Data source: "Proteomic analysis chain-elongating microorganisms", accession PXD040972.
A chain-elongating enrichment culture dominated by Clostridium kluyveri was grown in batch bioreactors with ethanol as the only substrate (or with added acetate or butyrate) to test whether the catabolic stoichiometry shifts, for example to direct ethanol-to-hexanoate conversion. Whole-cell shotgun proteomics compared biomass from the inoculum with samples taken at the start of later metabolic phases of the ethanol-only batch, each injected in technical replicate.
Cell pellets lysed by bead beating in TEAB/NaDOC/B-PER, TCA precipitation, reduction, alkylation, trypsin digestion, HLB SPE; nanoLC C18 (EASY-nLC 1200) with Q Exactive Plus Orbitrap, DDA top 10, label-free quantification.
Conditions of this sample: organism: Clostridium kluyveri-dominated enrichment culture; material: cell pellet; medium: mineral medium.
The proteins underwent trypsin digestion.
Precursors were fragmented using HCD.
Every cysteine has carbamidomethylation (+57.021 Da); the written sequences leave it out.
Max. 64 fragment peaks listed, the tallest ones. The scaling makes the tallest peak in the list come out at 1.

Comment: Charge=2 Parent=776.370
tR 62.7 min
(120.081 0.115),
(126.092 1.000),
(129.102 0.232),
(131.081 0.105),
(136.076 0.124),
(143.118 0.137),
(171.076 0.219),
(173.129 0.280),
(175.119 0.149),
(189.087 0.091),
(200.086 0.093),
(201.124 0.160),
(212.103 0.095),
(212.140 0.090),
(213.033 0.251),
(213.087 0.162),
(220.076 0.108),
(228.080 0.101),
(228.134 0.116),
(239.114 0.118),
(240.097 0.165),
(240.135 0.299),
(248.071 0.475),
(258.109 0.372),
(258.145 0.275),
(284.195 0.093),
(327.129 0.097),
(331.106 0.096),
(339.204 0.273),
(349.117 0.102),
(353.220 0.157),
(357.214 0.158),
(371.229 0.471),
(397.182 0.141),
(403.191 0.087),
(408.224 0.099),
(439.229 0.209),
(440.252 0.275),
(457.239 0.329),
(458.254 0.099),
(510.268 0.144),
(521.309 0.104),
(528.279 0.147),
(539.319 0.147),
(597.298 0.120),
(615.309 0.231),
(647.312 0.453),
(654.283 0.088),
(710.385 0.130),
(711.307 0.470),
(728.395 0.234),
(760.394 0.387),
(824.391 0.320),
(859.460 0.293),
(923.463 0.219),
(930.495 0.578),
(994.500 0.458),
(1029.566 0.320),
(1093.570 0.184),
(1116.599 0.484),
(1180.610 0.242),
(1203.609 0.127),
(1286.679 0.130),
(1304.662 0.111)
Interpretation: SCTSSSTILSAHTSL, very strong
Elemental formula: C62H106N18O26S | Calculated monoisotopic mass: 1550.7246 Da | Intensity explained: 27% | Observed mass: 1550.725 Da
What each peak is: 201.124 y2-H2O, 220.076 a2, 248.071 b2, 331.106 b3-H2O, 349.117 b3, 397.182 SAHT internal, 439.229 y4-H2O, 457.239 y4, 510.268 y5-H2O, 528.279 y5, 597.298 y6-H2O, 615.309 y6, 710.385 y7-H2O, 728.395 y7, 1029.566 y10, 1116.599 y11, 1203.609 y12, 1286.679 y13-H2O, 1304.662 y13